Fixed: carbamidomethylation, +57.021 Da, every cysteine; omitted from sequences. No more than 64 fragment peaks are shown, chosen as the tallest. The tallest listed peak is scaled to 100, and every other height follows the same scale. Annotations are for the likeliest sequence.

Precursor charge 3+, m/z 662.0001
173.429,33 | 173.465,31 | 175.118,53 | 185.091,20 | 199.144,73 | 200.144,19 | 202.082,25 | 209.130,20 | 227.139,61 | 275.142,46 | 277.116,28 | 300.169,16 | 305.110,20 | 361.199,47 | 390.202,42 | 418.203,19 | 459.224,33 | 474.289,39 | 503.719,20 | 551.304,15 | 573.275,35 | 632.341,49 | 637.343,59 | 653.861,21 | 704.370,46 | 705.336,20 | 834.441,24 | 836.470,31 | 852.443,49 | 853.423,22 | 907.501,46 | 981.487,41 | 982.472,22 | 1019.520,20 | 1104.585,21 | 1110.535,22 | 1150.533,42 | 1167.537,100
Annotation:
175.118,y1
199.144,a2
202.082,int(SN)
209.130,b2-H2O
227.139,b2
300.169,int(LW)
361.199,y2
390.202,b3
418.203,y6-NH3^2
459.224,b4-H2O
474.289,y3
573.275,b5-H2O
637.343,y4
704.370,b6
834.441,y6-H2O
852.443,y6
981.487,y7
1110.535,y8
1150.533,y9-NH3
1167.537,y9
Candidate: (ac)-ALYSNILGEENTYLWR
Match probability: 0.90
Molecular formula: C91H134N22O28; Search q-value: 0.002; Source protein: Solute carrier family 25 member 3 (Slc25a3, Q8VEM8); Residues: 141-156; Protein's organism: Mus musculus; Precursor neutral mass: 1982.978 Da

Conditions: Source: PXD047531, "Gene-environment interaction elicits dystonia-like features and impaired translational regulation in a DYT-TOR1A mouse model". Organism of origin: Mus musculus. Sample details: material: cerebral cortex; treatment: naive (no nerve injury); fraction: 5. Cleavage enzyme: trypsin. Fragmentation was carried out by HCD, with Orbitrap Fusion as the instrument.